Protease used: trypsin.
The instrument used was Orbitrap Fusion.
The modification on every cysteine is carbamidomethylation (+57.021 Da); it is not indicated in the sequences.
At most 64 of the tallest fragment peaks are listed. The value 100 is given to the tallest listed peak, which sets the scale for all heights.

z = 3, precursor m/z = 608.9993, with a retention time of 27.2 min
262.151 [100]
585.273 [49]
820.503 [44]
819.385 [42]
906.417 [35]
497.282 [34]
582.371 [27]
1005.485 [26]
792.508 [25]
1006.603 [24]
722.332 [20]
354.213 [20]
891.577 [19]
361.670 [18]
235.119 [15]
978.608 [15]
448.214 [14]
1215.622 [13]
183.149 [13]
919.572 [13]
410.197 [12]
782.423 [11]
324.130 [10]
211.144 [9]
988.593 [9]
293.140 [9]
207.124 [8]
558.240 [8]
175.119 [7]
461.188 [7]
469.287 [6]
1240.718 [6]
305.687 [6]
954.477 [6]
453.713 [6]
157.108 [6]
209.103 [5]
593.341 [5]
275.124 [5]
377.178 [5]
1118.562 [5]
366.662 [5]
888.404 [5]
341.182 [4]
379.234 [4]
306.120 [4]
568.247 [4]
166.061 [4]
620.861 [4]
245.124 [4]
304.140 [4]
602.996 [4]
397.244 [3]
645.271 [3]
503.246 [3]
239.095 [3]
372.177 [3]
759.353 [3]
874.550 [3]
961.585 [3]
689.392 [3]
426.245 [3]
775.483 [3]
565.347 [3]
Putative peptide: RPTAAIPIVSPHHADSR
Match probability: 0.99
PTMs: none; Molecular formula: C79H129N27O23; Explained intensity: 91%; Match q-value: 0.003
Ions assigned:
m/z 262.151: y2
m/z 585.273: y5
m/z 820.503: b8
m/z 819.385: y7
m/z 906.417: y8
m/z 497.282: b5
m/z 1005.485: y9
m/z 792.508: a8
m/z 1006.603: b10
m/z 722.332: y6
m/z 354.213: b7²⁺
m/z 891.577: a9
m/z 361.670: y6²⁺
m/z 235.119: internal PH
m/z 978.608: a10
m/z 448.214: y4
m/z 1215.622: y11
m/z 183.149: internal IP-CO
m/z 919.572: b9
m/z 410.197: y7²⁺
m/z 782.423: b15²⁺
m/z 324.130: internal HAD
m/z 211.144: internal IP
m/z 988.593: b10-H2O
m/z 293.140: y5²⁺
m/z 207.124: internal PH-CO
m/z 558.240: internal PHHAD
m/z 175.119: y1
m/z 461.188: internal HHAD
m/z 469.287: a5
m/z 1240.718: b12
m/z 305.687: b6²⁺
m/z 453.713: y8²⁺
m/z 157.108: y1-H2O
m/z 209.103: internal HA
m/z 593.341: b6-NH3
m/z 275.124: internal HH
m/z 377.178: y3
m/z 1118.562: y10
m/z 888.404: y8-H2O
m/z 341.182: internal PTAA
m/z 568.247: y5-NH3
m/z 620.861: b12²⁺
m/z 245.124: y2-NH3
m/z 602.996: precursor-H2O³⁺
m/z 397.244: internal PIVS
m/z 645.271: internal PHHADS
m/z 503.246: y9²⁺
m/z 372.177: internal PHH
m/z 689.392: b13²⁺
m/z 426.245: b4